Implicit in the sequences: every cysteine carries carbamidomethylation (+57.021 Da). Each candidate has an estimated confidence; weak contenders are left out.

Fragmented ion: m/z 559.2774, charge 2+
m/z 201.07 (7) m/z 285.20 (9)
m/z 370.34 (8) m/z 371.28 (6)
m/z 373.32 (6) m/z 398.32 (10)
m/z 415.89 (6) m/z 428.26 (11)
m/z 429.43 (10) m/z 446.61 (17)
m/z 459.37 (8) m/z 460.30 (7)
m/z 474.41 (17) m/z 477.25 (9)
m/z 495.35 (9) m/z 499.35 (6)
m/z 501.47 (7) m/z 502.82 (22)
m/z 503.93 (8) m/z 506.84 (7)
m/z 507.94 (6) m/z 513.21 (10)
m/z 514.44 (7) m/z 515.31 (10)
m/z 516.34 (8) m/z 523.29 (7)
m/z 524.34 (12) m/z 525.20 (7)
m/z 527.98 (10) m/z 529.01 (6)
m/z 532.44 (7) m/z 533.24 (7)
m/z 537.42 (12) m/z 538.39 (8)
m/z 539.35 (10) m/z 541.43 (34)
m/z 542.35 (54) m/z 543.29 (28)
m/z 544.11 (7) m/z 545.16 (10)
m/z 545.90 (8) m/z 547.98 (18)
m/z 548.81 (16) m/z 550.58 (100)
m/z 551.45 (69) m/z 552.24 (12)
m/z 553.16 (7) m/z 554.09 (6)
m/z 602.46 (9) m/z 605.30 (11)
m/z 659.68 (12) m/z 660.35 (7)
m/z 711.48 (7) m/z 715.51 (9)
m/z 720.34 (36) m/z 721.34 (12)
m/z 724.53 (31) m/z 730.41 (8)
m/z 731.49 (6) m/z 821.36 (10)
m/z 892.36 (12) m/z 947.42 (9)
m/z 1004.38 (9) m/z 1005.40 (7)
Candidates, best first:
1) IGGGIDQDNTK	very high, 99%
Molecular formula: C45H76N14O19
Precursor mass error: -0.8 ppm
Matched intensity: 31%
Backbone bonds with an ion: 6 of 10
Source protein: PDZ domain-containing protein (A0A8W8K242)
Residues: 47-57
Protein's organism: Magallana gigas
Neutral mass: 1116.540 Da
Order not fixed by the main ion series: D8-K11
Assigned peaks: [(477.25, "y4"), (605.30, "y5 +Q"), (720.34, "y6 +D"), (947.42, "y9 +GGI"), (474.41, "y9++"), (1004.38, "y10 +G"), (502.82, "y10++"), (285.20, "b4"), (398.32, "b5 +I"), (513.21, "b6 +D"), (495.35, "b6-H2O"), (550.58, "parent-H2O++"), (721.34, "y6 isotope"), (1005.40, "y10 isotope")]

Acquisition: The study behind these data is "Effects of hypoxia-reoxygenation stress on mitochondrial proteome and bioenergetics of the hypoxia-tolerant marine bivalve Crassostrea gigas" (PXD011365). Organism of origin: Magallana gigas. Sample conditions: material: gill mitochondria; extract: phosphoprotein-enriched mitochondrial proteins. The proteins underwent trypsin digestion. Low-resolution MS/MS; allow 0.5 m/z on fragment masses.